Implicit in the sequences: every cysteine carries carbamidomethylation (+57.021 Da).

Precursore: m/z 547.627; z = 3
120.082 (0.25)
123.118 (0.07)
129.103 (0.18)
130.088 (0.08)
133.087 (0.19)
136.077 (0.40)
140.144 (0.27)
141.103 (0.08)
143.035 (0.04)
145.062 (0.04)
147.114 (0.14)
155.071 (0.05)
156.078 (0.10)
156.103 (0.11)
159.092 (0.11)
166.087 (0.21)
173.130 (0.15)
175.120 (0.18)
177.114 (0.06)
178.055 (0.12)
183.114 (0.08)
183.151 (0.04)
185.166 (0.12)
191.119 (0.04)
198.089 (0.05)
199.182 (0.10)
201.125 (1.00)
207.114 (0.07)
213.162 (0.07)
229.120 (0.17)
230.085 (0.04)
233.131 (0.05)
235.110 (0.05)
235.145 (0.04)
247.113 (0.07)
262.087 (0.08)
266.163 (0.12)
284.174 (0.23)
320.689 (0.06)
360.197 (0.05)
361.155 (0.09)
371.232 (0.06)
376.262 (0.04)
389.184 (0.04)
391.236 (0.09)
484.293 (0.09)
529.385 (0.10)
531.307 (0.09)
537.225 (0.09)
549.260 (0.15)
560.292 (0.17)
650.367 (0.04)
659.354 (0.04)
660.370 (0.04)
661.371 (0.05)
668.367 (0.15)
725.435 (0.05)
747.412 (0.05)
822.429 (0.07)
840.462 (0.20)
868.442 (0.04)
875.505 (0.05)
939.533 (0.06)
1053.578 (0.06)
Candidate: DIIVM[Oxidation]NVDLQSIHK, probability 0.99
Modifications: oxidation on M5; Chemical formula: C71H121N19O23S; Bonds covered: 8 of 13; Protein match: Intermembrane lipid transfer protein VPS13C (VPS13C, Q709C8); Residues: 1646-1659; Taxon: Homo sapiens
Marked peaks: 201.125 is a2, 284.174 is y2, 840.462 is y7, 129.103 is y1-18, 229.120 is b2, 147.114 is y1, 266.163 is y2-18, 361.155 is int. VM[Oxidation]N, 484.293 is y4, 130.088 is y1-17, 1053.578 is y9, 939.533 is y8, 725.435 is y6, 360.197 is int. IVM[Oxidation]

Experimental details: Sample: Homo sapiens. Recorded for this sample: strain: Jurkat clone E6-1; material: cells; medium: RPMI-1640 with 10% FBS. Proteins were cut into peptides with trypsin. Spectra were acquired on Q Exactive. The software merged each recognised isotope cluster into one peak at charge 1.